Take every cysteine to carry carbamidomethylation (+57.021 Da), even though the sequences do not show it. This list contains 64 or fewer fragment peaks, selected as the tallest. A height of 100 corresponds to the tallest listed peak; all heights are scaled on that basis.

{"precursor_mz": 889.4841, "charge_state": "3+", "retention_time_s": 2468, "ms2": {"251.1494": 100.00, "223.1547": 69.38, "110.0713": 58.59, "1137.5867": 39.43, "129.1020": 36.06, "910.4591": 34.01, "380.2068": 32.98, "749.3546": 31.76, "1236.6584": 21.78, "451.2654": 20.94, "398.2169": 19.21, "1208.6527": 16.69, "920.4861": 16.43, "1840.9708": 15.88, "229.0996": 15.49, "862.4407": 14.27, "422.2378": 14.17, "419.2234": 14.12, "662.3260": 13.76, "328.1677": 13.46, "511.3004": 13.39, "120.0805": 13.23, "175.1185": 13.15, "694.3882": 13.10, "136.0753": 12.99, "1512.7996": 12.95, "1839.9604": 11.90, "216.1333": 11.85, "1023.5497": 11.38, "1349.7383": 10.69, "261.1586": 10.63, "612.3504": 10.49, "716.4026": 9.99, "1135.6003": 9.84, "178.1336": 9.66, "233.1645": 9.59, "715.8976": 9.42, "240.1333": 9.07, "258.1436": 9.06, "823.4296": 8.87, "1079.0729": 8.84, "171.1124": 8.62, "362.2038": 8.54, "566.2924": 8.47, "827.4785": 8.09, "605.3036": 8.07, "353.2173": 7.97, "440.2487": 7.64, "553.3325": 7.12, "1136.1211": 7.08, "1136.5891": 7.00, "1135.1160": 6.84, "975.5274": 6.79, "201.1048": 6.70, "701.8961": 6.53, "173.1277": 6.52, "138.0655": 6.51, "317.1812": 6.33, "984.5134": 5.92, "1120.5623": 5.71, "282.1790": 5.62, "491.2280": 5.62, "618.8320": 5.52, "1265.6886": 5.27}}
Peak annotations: 175.12 y1 +R; 451.27 y3 +YI; 566.29 y4 +D; 694.39 y5 +K; 823.43 y6 +E; 910.46 y7 +S; 1023.55 y8 +L; 1137.59 y9 +N; 1236.66 y10 +V; 618.83 y10++; 1349.74 y11 +L; 1512.80 y12 +Y; 1839.96 y15 +PMV; 920.49 y15++; 1135.12 y19++; 1208.65 y20++ +F; 251.15 b2 +HL; 398.22 b3 +F; 511.30 b4 +L; 612.35 b5 +T; 827.48 b7 +SK; 715.90 b12++; 1120.56 y9-NH3; 975.53 y16-H2O++; 380.21 b3-H2O; 223.15 a2; 201.10 internal PM-CO; 216.13 internal SK; 229.10 internal PM; 233.16 internal LF-CO; 240.13 internal EK-H2O; 258.14 internal EK; 261.16 internal LF; 317.18 internal TSK; 328.17 internal PMV; 362.20 internal FLT; 491.23 internal PMVY; 110.07 imm. H; 120.08 imm. F; 136.08 imm. Y; 716.40 b12++ iso1; 1840.97 y15 iso1
Likeliest peptide: HLFLTSKPMVYLVNLSEKDYIR
Match probability: 0.99
Mods: none | Formula: C124H196N30O33S | Precursor mass error: +0.1 ppm | Cleavages seen: 16 of 21 | Observed mass: 2665.430 Da | Order taken from the database: H1-L2, S6-K7, P8-V10, Y20-I21

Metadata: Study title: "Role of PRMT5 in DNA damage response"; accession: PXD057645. The sample was obtained from Homo sapiens. Sample details: treatment: untreated. The protein sample was treated with trypsin for digestion. Spectra were acquired by HCD fragmentation; the instrument was Orbitrap Exploris 240.